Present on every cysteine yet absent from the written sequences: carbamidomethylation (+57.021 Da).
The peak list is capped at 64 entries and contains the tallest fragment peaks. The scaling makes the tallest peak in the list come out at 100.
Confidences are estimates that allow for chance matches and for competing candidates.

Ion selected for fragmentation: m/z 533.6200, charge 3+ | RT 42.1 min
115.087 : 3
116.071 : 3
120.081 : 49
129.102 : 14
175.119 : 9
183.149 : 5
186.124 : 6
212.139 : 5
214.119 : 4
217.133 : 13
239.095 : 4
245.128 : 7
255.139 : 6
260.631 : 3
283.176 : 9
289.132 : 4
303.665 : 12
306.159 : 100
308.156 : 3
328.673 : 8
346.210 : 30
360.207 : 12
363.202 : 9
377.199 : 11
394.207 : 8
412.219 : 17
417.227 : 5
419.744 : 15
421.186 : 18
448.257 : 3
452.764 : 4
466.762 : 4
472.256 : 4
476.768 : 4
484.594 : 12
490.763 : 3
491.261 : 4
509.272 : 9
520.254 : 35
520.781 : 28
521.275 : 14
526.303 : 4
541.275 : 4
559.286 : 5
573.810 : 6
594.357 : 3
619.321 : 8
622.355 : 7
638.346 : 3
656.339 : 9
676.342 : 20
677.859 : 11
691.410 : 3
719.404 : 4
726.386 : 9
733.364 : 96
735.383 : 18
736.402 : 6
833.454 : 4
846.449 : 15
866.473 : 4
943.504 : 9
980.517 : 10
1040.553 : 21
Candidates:
* FPGKEPPLGGVVDMR (0.90)
Elemental formula: C72H115N19O20S | Monoisotopic mass: 1597.8286 Da | Share of listed intensity explained: 74% | Protein: SHC-transforming protein 1 (SHC1, P29353) | Location: 353-367
Peak annotations:
y1: 175.119
y2: 306.159
y3: 421.186
y4: 520.254
y4²⁺: 260.631
y5: 619.321
y6: 676.342
y7: 733.364
y8: 846.449
y9: 943.504
y9²⁺: 472.256
y10: 1040.553
y10²⁺: 520.781
y13²⁺: 677.859
y14²⁺: 726.386
y14³⁺: 484.594
b2: 245.128
b5: 559.286
b6: 656.339
b6²⁺: 328.673
b7²⁺: 377.199
b8: 866.473
b10: 980.517
b10²⁺: 490.763
y2-NH3: 289.132
b5-H2O: 541.275
b7-H2O: 735.383
a2: 217.133
GK internal: 186.124
GGV internal: 214.119
PGK internal: 283.176
PGKE internal: 412.219
PGKEP internal: 509.272
immonium F: 120.081

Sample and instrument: Organism: Homo sapiens. MS2 fragmentation method: HCD.